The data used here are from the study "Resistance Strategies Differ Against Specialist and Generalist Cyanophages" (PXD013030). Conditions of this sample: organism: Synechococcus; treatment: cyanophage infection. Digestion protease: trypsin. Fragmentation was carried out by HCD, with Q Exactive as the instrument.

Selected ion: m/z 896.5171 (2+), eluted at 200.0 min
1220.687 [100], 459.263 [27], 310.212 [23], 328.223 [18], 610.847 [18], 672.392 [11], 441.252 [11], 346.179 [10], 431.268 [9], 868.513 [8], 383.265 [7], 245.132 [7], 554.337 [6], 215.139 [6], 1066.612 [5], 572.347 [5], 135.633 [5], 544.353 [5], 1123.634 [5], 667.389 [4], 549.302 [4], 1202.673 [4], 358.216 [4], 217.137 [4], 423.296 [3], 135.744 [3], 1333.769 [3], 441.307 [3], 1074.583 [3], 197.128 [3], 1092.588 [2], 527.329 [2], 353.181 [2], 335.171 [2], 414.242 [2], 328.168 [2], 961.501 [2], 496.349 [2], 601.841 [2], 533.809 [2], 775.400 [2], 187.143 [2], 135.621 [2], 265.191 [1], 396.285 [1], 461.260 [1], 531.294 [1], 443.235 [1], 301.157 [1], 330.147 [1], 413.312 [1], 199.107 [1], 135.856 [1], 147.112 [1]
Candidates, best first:
- LTLMIPGPTPVPESVLK [very strong, 99%]
PTMs: none
Formula: C83H142N18O23S
Theoretical neutral mass: 1791.0216 Da
Mass error: -1.1 ppm
Cleavages seen: 9 of 16
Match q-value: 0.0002
Matched peaks: y(12) at 1220.687; b(4) at 459.263; b(3)-H2O at 310.212; b(3) at 328.223; y(12)^2 at 610.847; y(6) at 672.392; b(4)-H2O at 441.252; internal TLM at 346.179; a(4) at 431.268; y(8) at 868.513; internal LM at 245.132; b(5)-H2O at 554.337; b(2) at 215.139; y(10) at 1066.612; b(5) at 572.347; a(5) at 544.353; y(11) at 1123.634; y(13)^2 at 667.389; internal PGPTPV at 549.302; y(12)-H2O at 1202.673; internal LMI at 358.216; internal LM-CO at 217.137; y(13) at 1333.769; b(2)-H2O at 197.128; internal PGPT at 353.181; internal TLM-H2O at 328.168; y(12)-H2O^2 at 601.841; y(10)^2 at 533.809; a(2) at 187.143; internal PT at 199.107; y(1) at 147.112